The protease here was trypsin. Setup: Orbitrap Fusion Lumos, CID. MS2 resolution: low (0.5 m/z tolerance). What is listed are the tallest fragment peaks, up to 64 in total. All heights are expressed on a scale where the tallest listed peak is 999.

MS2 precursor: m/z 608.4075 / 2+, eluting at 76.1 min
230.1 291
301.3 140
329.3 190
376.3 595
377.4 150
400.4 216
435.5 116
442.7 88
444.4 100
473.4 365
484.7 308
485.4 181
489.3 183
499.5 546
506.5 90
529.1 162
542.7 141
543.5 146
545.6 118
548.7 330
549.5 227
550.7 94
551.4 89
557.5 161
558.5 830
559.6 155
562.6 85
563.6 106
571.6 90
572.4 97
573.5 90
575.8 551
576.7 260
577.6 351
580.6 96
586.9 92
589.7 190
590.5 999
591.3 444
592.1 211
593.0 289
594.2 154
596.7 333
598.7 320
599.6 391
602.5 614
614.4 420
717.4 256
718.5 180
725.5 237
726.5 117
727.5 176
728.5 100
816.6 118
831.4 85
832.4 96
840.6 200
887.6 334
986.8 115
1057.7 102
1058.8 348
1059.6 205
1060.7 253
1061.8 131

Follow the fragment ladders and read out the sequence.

The precursor at m/z 608.4075 with charge 2+ has a neutral mass of 1214.800 Da.

y ladder (C-terminus first), start = water + proton (19.018):
y1 376.3: +357.3 = K(+229.16)
y2 489.3: +113.0 = L/I
y3 602.5: +113.2 = L/I
y4 717.4: +114.9 = D
y5 816.6: +99.2 = V
y6 887.6: +71.0 = A
Last y ion to MH+: 328.2 = V with the terminal +229.16

Starting from a proton (1.007), the b series reads from the N-terminus:
b1 329.3: +328.3 = V with the terminal +229.16
b2 400.4: +71.1 = A
b3 499.5: +99.1 = V
b4 614.4: +114.9 = D
b5 727.5: +113.1 = L/I
b6 840.6: +113.1 = L/I
Delta (MH+ - H2O - last b): 357.2 = K(+229.16)

Calculated mass 1214.800 Da; matched peptide (tmt)-VAVDLLK(tmt). Caveat: nothing in these steps tells L from I.

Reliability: 99%
What each peak is: {"301.3": "a1", "329.3": "b1", "376.3": "y1", "377.4": "y1 M+1", "400.4": "b2", "444.4": "y6++", "489.3": "y2", "499.5": "b3", "599.6": "precursor-H2O++", "602.5": "y3", "614.4": "b4", "717.4": "y4", "727.5": "b5", "728.5": "b5 M+1", "816.6": "y5", "840.6": "b6", "887.6": "y6"}